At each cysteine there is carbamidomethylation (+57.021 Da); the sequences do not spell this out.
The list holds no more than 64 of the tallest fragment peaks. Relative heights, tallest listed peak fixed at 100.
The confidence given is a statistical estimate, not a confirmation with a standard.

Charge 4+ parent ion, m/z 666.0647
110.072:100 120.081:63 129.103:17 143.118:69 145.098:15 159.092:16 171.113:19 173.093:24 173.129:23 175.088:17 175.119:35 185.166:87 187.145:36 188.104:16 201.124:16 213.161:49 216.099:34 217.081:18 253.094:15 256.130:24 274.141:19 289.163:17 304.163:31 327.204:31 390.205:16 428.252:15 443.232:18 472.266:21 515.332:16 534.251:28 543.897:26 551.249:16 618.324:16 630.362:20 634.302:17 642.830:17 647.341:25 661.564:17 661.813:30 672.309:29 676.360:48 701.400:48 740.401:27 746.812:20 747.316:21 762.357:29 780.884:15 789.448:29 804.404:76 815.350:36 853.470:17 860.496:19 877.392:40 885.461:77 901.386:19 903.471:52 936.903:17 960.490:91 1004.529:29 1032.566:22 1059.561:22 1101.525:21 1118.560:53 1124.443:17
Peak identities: y1 +R (175.119), y2 +E (304.163), y4 +TE (534.251), y5 +I (647.341), y6 +D (762.357), y7 +D (877.392), y9^2 +SH (551.249), y12^2 +DFE (746.812), y13^2 +H (815.350), y13^3 (543.897), y15^2 +TA (901.386), y16^2 +A (936.903), b3 +RIW[Oxidation] (472.266), b5 +FG (676.360), b6 +I (789.448), b9 +ATA (1032.566), b11^2 +HD (642.830), b13^2 +FE (780.884), b17^3 (672.309), precursor-H2O^4 (661.564), precursor-NH3^4 (661.813), immonium H (110.072), immonium F (120.081), immonium W (159.092), y12^2 iso1 (747.316)
Peptide call: RIW[Oxidation]FGIATAHDFESHDDITEER - favoured
Observed mass: 2660.230 Da

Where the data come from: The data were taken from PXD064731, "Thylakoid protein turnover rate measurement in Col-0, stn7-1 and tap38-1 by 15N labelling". The sample originates from Arabidopsis thaliana. The sample: strain: Col-0; genotype: wild type; treatment: 15N metabolic labelling. Proteins were digested with trypsin. Acquisition details: instrument Orbitrap Exploris 240, fragmentation HCD.